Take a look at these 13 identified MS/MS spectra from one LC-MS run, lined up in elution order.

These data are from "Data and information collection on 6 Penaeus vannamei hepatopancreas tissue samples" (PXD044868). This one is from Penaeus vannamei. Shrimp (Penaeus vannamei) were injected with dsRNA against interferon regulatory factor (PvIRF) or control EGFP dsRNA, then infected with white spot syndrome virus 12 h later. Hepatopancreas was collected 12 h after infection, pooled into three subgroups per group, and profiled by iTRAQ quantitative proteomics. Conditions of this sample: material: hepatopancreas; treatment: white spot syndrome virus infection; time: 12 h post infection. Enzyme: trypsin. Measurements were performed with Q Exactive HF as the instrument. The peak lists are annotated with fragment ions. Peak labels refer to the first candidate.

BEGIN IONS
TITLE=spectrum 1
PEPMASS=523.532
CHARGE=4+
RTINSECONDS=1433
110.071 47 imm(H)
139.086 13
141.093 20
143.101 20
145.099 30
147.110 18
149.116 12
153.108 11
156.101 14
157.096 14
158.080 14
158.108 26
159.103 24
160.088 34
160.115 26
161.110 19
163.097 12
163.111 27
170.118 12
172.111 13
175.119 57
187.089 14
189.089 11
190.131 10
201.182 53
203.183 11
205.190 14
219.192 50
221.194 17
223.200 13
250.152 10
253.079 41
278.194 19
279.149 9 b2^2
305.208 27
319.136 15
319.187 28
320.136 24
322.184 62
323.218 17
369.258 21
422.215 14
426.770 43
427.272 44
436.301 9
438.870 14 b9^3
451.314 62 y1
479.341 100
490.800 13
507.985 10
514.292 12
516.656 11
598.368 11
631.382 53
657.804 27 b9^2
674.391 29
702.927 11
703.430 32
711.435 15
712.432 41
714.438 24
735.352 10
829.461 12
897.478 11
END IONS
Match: [+304.2054]-HDAAYHEEGINVK[+304.2054], probability 90%
Modifications: an iTRAQ 8-plex tag on the N-terminus and an iTRAQ 8-plex tag on K13

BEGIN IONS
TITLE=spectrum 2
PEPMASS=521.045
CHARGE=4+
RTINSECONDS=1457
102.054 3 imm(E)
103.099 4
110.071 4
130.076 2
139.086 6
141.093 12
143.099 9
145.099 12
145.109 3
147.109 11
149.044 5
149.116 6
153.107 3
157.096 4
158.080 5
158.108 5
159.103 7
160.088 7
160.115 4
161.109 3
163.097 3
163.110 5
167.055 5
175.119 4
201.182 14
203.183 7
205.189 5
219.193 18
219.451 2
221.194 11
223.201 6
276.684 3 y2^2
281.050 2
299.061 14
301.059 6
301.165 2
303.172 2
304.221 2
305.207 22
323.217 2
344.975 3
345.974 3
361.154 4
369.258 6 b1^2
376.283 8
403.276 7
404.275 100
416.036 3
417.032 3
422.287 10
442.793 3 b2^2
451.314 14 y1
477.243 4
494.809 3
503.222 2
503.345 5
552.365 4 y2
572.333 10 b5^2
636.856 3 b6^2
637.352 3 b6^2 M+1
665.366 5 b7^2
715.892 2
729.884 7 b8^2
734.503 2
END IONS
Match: [+304.2054]-K[+304.2054]FSGDEGEATK[+304.2054], probability 90%
Modifications: an iTRAQ 8-plex tag on the N-terminus, an iTRAQ 8-plex tag on K1 and an iTRAQ 8-plex tag on K11
Source protein: Hydroxyacyl-coenzyme A dehydrogenase, mitochondrial (C7M84_008570, A0A3R7QAN5)

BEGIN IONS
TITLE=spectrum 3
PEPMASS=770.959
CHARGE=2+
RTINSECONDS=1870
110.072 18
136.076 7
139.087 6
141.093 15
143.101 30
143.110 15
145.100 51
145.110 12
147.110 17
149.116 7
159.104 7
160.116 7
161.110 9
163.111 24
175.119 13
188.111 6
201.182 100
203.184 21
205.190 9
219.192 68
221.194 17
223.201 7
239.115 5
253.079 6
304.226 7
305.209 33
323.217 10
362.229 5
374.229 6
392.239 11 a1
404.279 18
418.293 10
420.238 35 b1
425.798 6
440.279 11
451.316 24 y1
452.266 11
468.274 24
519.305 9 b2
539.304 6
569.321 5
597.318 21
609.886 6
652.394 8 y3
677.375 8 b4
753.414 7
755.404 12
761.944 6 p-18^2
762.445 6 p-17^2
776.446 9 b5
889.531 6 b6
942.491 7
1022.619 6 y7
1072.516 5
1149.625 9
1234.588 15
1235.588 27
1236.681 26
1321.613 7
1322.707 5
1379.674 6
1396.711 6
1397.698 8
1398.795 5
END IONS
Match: [+304.2054]-DVGTVISNK[+304.2054], probability 90%
Modifications: an iTRAQ 8-plex tag on the N-terminus and an iTRAQ 8-plex tag on K9
Source protein: Maestro heat-like repeat-containing protein family member 1 (C7M84_012302, A0A3R7QJI0)

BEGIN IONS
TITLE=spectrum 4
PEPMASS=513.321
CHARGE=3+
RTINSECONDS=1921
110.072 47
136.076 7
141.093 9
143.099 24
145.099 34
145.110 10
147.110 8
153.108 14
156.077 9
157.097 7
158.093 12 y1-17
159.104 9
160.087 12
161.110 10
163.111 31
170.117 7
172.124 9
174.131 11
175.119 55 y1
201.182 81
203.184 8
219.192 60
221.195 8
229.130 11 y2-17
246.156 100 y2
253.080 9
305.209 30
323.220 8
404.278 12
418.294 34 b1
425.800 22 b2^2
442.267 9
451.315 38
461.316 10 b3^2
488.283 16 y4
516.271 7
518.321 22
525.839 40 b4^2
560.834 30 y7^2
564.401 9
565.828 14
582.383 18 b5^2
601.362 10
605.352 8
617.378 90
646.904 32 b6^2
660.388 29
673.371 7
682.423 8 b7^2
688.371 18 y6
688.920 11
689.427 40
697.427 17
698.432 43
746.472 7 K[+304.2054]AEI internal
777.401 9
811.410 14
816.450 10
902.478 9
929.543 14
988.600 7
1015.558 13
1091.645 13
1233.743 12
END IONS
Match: [+304.2054]-IK[+304.2054]AEIEAR, probability 99%
Modifications: an iTRAQ 8-plex tag on the N-terminus and an iTRAQ 8-plex tag on K2

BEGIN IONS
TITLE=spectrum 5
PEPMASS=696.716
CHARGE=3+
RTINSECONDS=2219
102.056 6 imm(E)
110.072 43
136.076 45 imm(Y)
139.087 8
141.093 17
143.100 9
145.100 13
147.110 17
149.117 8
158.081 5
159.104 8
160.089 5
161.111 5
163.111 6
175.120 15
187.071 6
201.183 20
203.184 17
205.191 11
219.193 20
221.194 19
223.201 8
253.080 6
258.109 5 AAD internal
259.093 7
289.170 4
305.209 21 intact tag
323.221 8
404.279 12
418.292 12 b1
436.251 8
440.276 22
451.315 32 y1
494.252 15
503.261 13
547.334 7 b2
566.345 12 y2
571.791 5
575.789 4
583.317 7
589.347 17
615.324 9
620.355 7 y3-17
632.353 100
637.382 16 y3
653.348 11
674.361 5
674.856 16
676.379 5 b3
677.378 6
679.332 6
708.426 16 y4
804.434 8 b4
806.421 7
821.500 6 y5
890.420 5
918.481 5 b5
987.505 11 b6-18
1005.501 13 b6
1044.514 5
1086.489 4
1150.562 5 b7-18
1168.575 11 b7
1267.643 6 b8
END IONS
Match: [+304.2054]-LEEQNSYVIAADK[+304.2054], probability 99%
Modifications: an iTRAQ 8-plex tag on the N-terminus and an iTRAQ 8-plex tag on K13
Source protein: Peptidase M60 domain-containing protein (C7M84_018877, A0A423SGE8)

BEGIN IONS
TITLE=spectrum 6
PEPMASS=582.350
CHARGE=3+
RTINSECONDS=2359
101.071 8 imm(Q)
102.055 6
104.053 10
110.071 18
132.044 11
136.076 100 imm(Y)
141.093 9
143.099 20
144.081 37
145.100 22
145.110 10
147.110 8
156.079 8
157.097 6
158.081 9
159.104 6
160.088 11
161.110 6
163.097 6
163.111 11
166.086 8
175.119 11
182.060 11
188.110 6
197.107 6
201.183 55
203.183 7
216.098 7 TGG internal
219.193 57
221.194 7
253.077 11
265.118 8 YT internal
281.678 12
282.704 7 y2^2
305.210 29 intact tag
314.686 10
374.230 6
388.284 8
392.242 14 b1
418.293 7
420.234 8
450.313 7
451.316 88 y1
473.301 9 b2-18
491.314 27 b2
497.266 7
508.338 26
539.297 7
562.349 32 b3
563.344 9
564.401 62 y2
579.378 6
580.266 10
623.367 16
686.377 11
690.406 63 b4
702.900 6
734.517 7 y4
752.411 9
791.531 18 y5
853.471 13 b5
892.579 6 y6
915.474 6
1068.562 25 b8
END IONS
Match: [+304.2054]-SVAQYTGGIIK[+304.2054], probability 99%
Modifications: an iTRAQ 8-plex tag on the N-terminus and an iTRAQ 8-plex tag on K11
Source protein: Mitochondrial-processing peptidase subunit alpha (C7M84_003981, A0A423TLP0)

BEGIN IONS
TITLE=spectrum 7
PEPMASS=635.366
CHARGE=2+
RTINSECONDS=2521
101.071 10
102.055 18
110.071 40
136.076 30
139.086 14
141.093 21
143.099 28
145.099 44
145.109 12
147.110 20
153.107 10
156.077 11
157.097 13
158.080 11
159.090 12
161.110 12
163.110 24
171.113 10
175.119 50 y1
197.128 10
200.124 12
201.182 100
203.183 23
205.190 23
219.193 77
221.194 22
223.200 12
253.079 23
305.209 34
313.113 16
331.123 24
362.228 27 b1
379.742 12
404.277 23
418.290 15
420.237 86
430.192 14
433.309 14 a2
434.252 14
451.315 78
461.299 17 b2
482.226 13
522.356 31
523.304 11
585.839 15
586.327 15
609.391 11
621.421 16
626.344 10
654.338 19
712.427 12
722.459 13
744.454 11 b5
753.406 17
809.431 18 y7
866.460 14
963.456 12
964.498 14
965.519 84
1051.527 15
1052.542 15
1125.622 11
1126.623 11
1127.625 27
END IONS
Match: [+304.2054]-GVSPVFFGR, probability 90%
Modifications: an iTRAQ 8-plex tag on the N-terminus

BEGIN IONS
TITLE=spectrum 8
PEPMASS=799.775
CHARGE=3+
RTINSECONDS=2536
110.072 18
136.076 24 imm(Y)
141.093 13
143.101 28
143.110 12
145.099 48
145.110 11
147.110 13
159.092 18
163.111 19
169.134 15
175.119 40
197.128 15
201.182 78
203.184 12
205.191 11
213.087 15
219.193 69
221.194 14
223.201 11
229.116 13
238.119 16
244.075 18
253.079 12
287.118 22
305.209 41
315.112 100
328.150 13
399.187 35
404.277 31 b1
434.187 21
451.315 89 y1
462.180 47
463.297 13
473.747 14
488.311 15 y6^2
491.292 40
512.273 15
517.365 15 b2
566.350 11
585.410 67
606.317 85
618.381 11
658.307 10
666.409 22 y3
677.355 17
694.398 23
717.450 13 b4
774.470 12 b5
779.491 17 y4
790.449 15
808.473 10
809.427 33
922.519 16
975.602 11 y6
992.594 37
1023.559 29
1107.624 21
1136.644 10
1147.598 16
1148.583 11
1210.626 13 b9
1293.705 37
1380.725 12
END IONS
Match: [+304.2054]-VLAEGYSGEPDPVLNTK[+304.2054], probability 99%
Modifications: an iTRAQ 8-plex tag on the N-terminus and an iTRAQ 8-plex tag on K17
Source protein: Tyrosine--tRNA ligase (C7M84_002630, A0A3R7MJV2)

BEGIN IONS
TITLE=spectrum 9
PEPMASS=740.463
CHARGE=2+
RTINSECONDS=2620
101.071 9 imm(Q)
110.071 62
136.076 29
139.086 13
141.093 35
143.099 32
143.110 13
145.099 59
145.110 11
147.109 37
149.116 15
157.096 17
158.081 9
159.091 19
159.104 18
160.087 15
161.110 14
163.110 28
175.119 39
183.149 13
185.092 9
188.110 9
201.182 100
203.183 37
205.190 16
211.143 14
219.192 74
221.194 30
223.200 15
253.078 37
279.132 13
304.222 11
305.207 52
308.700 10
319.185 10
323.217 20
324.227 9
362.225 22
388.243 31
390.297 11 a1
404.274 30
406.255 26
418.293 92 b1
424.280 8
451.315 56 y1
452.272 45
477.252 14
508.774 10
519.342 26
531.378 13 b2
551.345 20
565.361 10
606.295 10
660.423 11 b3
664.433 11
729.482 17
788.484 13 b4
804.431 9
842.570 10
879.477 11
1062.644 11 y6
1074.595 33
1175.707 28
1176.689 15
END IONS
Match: [+304.2054]-LLEQLQK[+304.2054], probability 90%
Modifications: an iTRAQ 8-plex tag on the N-terminus and an iTRAQ 8-plex tag on K7

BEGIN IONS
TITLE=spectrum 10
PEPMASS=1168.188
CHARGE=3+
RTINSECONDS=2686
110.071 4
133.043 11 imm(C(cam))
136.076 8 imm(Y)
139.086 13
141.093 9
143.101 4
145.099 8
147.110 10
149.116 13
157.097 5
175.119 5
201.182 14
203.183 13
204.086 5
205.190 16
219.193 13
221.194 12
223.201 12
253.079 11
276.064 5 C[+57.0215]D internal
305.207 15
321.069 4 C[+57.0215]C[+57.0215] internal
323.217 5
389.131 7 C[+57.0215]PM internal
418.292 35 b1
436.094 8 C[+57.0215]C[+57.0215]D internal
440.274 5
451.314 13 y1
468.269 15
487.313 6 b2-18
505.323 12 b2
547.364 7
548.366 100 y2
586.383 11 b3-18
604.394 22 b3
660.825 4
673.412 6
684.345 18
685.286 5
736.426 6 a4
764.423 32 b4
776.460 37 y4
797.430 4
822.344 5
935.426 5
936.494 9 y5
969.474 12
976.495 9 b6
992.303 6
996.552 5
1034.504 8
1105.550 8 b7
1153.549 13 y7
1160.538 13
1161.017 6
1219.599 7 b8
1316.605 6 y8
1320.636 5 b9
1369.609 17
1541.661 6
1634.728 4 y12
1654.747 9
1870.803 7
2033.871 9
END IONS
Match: [+304.2054]-LSVC[+57.0215]PDENTC[+57.0215]C[+57.0215]DIGGGFYGC[+57.0215]C[+57.0215]PMPK[+304.2054], probability 99%
Modifications: an iTRAQ 8-plex tag on the N-terminus, carbamidomethylation on C4, carbamidomethylation on C10, carbamidomethylation on C11, carbamidomethylation on C20, carbamidomethylation on C21 and an iTRAQ 8-plex tag on K25
Source protein: Putative granulins-like isoform X3 (C7M84_005208, A0A3R7P5Q2)

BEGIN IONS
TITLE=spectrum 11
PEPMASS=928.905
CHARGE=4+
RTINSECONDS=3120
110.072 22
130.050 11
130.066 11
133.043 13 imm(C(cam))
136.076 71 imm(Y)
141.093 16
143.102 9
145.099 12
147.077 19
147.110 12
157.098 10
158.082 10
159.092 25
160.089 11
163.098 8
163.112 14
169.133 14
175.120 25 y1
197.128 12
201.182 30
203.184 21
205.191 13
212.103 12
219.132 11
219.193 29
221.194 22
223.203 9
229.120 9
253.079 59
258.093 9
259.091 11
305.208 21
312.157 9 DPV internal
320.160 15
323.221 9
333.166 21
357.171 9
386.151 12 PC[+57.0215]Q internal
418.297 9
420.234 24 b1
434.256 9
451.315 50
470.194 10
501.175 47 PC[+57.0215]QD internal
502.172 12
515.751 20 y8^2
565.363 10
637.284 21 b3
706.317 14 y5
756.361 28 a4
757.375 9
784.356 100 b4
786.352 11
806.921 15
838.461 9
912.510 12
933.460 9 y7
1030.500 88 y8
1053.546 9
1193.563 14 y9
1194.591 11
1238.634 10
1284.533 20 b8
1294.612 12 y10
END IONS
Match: [+304.2054]-DC[+57.0215]GFPC[+57.0215]QDIYDPVC[+57.0215]GSDGATYPNLC[+57.0215]ELER, probability 90%
Modifications: an iTRAQ 8-plex tag on the N-terminus, carbamidomethylation on C2, carbamidomethylation on C6, carbamidomethylation on C14 and carbamidomethylation on C25
Source protein: Kazal-type serine proteinase inhibitor 2 (C7M84_018493, A0A423SHI2)

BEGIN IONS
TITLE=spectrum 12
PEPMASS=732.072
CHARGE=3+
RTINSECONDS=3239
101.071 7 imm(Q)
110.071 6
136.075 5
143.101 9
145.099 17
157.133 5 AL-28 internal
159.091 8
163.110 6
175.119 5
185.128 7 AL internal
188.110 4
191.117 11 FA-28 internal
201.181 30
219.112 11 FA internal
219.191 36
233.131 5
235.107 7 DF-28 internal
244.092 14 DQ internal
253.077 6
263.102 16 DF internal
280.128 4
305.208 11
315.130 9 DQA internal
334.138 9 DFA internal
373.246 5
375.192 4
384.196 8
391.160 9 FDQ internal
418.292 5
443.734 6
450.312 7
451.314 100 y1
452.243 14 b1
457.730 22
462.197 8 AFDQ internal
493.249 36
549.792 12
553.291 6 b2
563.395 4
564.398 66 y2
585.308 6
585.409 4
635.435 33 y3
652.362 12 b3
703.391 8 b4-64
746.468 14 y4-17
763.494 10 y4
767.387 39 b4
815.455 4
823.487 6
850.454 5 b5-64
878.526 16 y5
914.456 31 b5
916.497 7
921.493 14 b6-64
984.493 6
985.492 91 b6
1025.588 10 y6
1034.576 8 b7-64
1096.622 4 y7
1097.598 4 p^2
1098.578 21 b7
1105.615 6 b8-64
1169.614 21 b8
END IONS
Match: [+304.2054]-M[+15.9949]TVDFALAFDQAIK[+304.2054], probability 99%
Modifications: an iTRAQ 8-plex tag on the N-terminus, oxidation on M1 and an iTRAQ 8-plex tag on K14
Source protein: Carboxypeptidase (C7M84_002022, A0A423TS39)

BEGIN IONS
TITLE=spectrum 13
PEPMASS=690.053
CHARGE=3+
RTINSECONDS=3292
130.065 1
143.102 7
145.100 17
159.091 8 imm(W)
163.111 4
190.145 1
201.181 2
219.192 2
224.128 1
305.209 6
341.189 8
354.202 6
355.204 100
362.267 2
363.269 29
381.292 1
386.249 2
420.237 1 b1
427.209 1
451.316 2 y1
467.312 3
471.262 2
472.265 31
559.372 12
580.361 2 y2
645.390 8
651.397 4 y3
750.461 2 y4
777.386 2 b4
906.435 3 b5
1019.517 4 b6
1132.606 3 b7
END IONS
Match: [+304.2054]-DIEDELLWVAEK[+304.2054], probability 90%
Modifications: an iTRAQ 8-plex tag on the N-terminus and an iTRAQ 8-plex tag on K12